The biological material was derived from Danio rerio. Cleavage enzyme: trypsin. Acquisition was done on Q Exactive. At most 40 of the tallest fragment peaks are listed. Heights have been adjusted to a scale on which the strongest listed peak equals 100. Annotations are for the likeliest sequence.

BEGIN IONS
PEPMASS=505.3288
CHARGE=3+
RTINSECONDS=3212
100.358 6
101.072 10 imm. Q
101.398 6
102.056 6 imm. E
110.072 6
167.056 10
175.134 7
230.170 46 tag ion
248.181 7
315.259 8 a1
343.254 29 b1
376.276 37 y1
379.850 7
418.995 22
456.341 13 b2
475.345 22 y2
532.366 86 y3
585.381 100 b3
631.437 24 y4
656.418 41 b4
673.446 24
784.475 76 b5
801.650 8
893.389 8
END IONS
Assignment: [TMT6plex]-ILEAQVVGVK[TMT6plex], firm, 99%
PTMs: a TMT 6/10/11-plex tag on the N-terminus and a TMT 6/10/11-plex tag on K10; Formula: C64[13C]8H126N14[15N]2O18; Mass error: +0.0 ppm; Explained intensity: 82%; Bond coverage: 9 of 9; Protein's organism: Danio rerio; Precursor neutral mass: 1512.965 Da